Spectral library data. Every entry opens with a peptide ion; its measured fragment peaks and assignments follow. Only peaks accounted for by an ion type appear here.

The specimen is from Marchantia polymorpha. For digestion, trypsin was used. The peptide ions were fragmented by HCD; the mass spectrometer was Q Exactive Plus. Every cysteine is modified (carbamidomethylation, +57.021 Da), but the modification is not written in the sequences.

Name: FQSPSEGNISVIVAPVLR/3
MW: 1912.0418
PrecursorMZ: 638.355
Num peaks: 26
120.081 46 immonium F
159.112 6 int. SV-CO
175.118 15 y1
185.164 22 int. VI-CO
187.107 6 int. SV
213.159 14 int. VI
242.665 12 y4^2
259.107 9 b2-NH3
276.133 35 b2
363.165 12 b3
467.297 8 y4-NH3
484.322 57 y4
485.198 8 int. PSEGN
555.359 73 y5
598.282 7 int. PSEGNI
654.427 100 y6
733.310 6 b7
767.512 84 y7
829.343 7 b8-H2O
830.333 10 b8-NH3
847.353 22 b8
866.580 30 y8
953.610 38 y9
1029.461 16 b10-H2O
1128.533 6 b11-H2O
1146.536 6 b11
Est. probability: 0.99

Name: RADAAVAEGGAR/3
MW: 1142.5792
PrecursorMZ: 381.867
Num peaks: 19
102.055 18 immonium E
115.050 32 int. GG
158.092 12 y1-NH3
173.092 14 int. AE-CO
175.119 38 y1
201.085 12 int. AE
246.156 11 y2
303.176 11 y3
343.171 18 b3
360.198 75 y4
414.208 27 b4
457.252 24 a5
471.228 10 y5-H2O
485.247 100 b5
489.241 40 y5
556.320 24 a6
560.279 49 y6
584.315 51 b6
655.351 20 b7
Est. probability: 0.99

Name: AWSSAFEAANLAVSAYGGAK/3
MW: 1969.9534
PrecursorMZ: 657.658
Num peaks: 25
120.081 19 immonium F
129.103 10 y1-H2O
136.076 10 immonium Y
147.112 13 y1
159.091 27 immonium W
185.128 13 int. LA
186.086 12 int. AN
200.139 9 y2-H2O
218.149 17 y2
230.128 37 a2
258.123 60 b2
275.170 10 y3
332.192 28 y4
348.156 11 int. AFE
495.254 28 y5
566.291 25 y6
653.325 100 y7
752.392 95 y8
779.334 10 b7
823.429 91 y9
850.364 11 b8
921.406 10 b9
936.515 14 y10
1035.447 16 b10
1050.551 16 y11
Est. probability: 0.99

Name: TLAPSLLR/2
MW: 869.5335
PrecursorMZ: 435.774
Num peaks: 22
141.101 4 int. AP-CO
169.096 2 int. AP
175.118 9 y1
185.092 2 int. PS
187.144 100 a2
197.129 2 b2-H2O
201.122 2 int. SL
215.138 56 b2
268.165 2 b3-H2O
280.164 2 int. PSL-H2O
286.175 6 b3
288.201 2 y2
293.189 35 y5^2
298.175 3 int. PSL
328.707 3 y6^2
401.285 2 y3
488.317 11 y4
568.343 3 y5-NH3
585.370 69 y5
638.396 2 y6-H2O
639.380 3 y6-NH3
656.407 69 y6
Est. probability: 0.99

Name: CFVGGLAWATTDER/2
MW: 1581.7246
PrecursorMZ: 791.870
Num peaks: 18
120.081 9 immonium F
171.112 5 int. GL
175.119 14 y1
214.118 5 int. VGG
228.135 13 int. GGL
299.171 10 int. GGLA
304.162 29 y2
419.189 7 y3
447.169 57 int. TTDE
520.237 13 y4
621.282 36 y5
692.320 79 y6
860.386 7 y7-H2O
878.399 100 y7
949.436 95 y8
1062.523 9 y9
1119.538 10 y10
1176.561 21 y11
Est. probability: 0.99

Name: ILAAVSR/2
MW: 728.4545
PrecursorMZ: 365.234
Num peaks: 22
112.087 2 immonium R-NH3
115.087 2 int. AA-CO
143.081 1 int. AA
157.133 3 int. LA-CO
158.092 3 y1-NH3
159.112 1 int. VS-CO
175.119 13 y1
185.128 2 int. LA
187.107 2 int. VS
199.180 51 a2
227.175 19 b2
245.124 8 y2-NH3
256.165 2 int. LAA
262.150 3 y2
298.212 3 b3
344.192 3 y3-NH3
361.218 6 y3
432.255 16 y4
485.280 2 y5-H2O
486.266 2 y5-NH3
503.292 100 y5
616.377 29 y6
Est. probability: 0.99